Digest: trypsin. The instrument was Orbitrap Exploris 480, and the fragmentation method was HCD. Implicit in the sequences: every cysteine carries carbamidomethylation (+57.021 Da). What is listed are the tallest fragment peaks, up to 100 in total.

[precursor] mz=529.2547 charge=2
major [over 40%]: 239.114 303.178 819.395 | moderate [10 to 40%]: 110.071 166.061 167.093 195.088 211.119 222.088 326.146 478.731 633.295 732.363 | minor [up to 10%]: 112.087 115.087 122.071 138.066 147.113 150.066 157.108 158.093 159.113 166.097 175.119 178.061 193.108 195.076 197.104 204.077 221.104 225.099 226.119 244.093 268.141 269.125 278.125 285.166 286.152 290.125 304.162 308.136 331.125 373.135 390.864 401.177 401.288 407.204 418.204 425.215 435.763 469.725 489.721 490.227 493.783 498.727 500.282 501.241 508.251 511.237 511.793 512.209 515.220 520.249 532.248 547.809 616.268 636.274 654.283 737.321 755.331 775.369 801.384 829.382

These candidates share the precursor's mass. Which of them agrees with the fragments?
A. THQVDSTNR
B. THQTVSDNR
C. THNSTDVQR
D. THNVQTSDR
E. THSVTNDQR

E
Match counts for b and y ions: 4 for A, 4 for B, 6 for C, 4 for D and 12 for E.

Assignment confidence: confident
Matched peaks:
819.40: y7
239.11: b2
303.18: y2
732.36: y6
110.07: H immonium
633.30: y5
478.73: y8(2+)
326.15: b3
211.12: a2
469.73: y8-H2O(2+)
175.12: y1
308.14: b3-H2O
801.38: y7-H2O
286.15: y2-NH3
520.25: precursor-H2O(2+)
221.10: b2-H2O
225.10: internal HS
112.09: R-NH3 immonium
407.20: b4-H2O
755.33: b7
532.25: y4
737.32: b7-H2O
244.09: internal DQ
331.13: internal TND
616.27: y5-NH3
157.11: y1-H2O
425.22: b4
158.09: y1-NH3
515.22: y4-NH3
401.18: y3-NH3
508.25: b5-H2O
285.17: y2-H2O
418.20: y3
197.10: internal HS-CO